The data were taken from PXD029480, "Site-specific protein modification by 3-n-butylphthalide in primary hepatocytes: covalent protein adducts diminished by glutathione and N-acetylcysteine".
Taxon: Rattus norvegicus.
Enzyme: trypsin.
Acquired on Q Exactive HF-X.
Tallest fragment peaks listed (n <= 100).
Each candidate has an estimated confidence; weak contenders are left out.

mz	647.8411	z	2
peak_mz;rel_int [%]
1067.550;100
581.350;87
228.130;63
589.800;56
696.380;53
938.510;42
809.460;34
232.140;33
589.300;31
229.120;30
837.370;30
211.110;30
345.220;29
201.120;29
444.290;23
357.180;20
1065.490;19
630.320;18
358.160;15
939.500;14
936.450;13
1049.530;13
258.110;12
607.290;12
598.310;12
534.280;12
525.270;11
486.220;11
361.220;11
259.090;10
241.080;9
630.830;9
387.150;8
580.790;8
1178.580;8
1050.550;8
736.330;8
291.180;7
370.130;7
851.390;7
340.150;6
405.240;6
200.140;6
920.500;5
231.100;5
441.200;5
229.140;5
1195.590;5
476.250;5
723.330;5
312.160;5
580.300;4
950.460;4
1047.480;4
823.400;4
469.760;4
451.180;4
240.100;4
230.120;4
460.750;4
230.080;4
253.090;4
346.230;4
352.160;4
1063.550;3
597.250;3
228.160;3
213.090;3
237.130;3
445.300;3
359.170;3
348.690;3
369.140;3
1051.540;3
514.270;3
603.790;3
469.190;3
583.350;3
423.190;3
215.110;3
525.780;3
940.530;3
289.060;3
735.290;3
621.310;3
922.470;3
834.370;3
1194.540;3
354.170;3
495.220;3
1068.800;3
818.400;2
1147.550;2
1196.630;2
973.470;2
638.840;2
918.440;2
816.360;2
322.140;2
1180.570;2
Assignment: VQEEIDHVIGR 0.99
Mods: none
Chemical formula: C55H91N17O19
Calculated monoisotopic mass: 1293.6677 Da
Explained intensity: 71%
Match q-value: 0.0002
Observed mass: 1293.668 Da
Residues the ladder does not order: G10-R11
Peaks accounted for: 232.140: y2 | 345.220: y3 | 444.290: y4 | 581.350: y5 | 291.180: y5 2+ | 696.380: y6 | 348.690: y6 2+ | 809.460: y7 | 405.240: y7 2+ | 938.510: y8 | 469.760: y8 2+ | 1067.550: y9 | 534.280: y9 2+ | 1195.590: y10 | 598.310: y10 2+ | 228.130: b2 | 357.180: b3 | 486.220: b4 | 851.390: b7 | 950.460: b8 | 1063.550: b9 | 215.110: y2-NH3 | 920.500: y8-H2O | 460.750: y8-H2O 2+ | 1049.530: y9-H2O | 525.270: y9-H2O 2+ | 1178.580: y10-NH3 | 589.300: y10-H2O 2+ | 589.800: y10-NH3 2+ | 211.110: b2-NH3 | 340.150: b3-NH3 | 469.190: b4-NH3 | 834.370: b7-NH3 | 200.140: a2 | 823.400: a7 | 922.470: a8 | 638.840: prec-H2O 2+ | 229.120: internal-ID | 240.100: internal-QE-H2O | 258.110: internal-QE | 352.160: internal-DHV | 358.160: internal-EID | 369.140: internal-QEE-H2O | 387.150: internal-QEE | 495.220: internal-EIDH